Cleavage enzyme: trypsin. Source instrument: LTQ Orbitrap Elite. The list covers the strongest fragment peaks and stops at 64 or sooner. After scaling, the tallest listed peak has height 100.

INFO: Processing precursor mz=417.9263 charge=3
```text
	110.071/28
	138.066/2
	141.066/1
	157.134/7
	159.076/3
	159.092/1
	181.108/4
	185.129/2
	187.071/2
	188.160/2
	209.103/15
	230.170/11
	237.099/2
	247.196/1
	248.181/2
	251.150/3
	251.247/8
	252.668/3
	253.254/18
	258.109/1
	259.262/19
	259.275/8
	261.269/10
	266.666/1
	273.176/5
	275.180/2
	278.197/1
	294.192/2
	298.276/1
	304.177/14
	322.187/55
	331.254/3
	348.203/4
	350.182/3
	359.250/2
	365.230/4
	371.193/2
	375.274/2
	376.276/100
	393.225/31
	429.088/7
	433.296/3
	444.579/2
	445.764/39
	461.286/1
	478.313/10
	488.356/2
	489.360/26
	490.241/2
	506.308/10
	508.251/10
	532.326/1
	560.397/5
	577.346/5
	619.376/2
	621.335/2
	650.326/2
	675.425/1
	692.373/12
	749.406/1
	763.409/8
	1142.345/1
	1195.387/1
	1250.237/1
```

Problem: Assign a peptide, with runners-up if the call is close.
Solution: ALHALADALK[+229.1629] (confidence 0.99)

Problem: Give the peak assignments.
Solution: 110.071 immonium H, 157.134 a2, 159.076 internal AD-CO, 181.108 internal HA-CO, 185.129 b2, 187.071 internal AD, 209.103 internal HA, 230.170 intact tag, 251.150 internal LH, 258.109 internal ADA, 294.192 a3, 304.177 b3-H2O, 322.187 b3, 359.250 y1-NH3, 365.230 a4, 371.193 internal ALAD, 376.276 y1, 393.225 b4, 478.313 a5, 489.360 y2, 506.308 b5, 560.397 y3, 577.346 b6, 675.425 y4, 692.373 b7, 763.409 b8

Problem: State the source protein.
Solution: Alanine--glyoxylate aminotransferase (A0A3Q2FHK7), residues 413 to 422.

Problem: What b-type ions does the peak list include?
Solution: b2, b3, b4, b5, b6, b7 and b8.